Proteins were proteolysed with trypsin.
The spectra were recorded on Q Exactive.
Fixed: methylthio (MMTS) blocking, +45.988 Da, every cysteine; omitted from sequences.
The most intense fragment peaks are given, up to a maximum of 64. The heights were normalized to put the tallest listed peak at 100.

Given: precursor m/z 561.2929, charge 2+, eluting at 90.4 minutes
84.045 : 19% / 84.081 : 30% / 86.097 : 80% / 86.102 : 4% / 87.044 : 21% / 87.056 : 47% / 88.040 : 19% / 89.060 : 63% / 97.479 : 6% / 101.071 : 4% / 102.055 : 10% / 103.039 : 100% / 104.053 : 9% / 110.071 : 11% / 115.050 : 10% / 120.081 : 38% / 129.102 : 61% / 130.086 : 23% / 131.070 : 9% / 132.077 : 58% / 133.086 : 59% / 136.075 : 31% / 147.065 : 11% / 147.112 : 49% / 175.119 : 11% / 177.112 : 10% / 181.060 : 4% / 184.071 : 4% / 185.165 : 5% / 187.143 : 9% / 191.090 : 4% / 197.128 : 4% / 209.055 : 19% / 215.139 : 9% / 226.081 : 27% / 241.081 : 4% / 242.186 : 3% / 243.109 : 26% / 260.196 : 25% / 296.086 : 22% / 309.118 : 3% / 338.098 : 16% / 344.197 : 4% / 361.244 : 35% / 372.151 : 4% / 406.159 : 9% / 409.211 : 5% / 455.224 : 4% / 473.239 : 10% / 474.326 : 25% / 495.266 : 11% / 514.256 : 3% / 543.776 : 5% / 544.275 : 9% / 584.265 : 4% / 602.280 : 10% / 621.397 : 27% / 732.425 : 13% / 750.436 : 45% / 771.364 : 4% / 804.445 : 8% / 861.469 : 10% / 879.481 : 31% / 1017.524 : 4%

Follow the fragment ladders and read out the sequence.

Precursor: m/z 561.2929; charge: 2+; neutral mass: 1120.571 Da.

The y ladder begins at 19.018 (water plus a proton) and is read from the C-terminus:
y1 147.112: +128.094 = K
y2 260.196: +113.084 = L/I
y3 361.244: +101.048 = T
y4 474.326: +113.082 = L/I
y5 621.397: +147.071 = F
y6 750.436: +129.039 = E
y7 879.481: +129.045 = E
Mass difference, last y ion to MH+: 242.10 = a gap that could be N + Q

The b series goes from the N-terminus, and its starting value is a proton (1.007):
b2 243.109: +242.102 = a gap that could be N + Q
b3 372.151: +129.042 = E

Together the steps give [gap 242.102]EEFLTLK, with each open stretch written as its mass. Read L as L or I.

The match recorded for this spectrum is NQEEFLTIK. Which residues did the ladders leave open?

The gap of 242.102 is NQ, calculated 242.102.
The whole peptide comes to 1120.576 Da, against 1120.571 measured.

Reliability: near certain, 99%
Ion assignments:
147.112: y1
260.196: y2
361.244: y3
474.326: y4
621.397: y5
750.436: y6
879.481: y7
243.109: b2
372.151: b3
129.102: y1-H2O
130.086: y1-NH3
242.186: y2-H2O
732.425: y6-H2O
861.469: y7-H2O
495.266: y8-H2O(2+)
226.081: b2-NH3
87.056: a1
187.143: internal-LT-CO
197.128: internal-LT-H2O
215.139: internal-LT
406.159: internal-EEF
84.045: E-H2O immonium
84.081: K-NH3 immonium
86.097: L/I immonium
101.071: Q immonium
102.055: E immonium
120.081: F immonium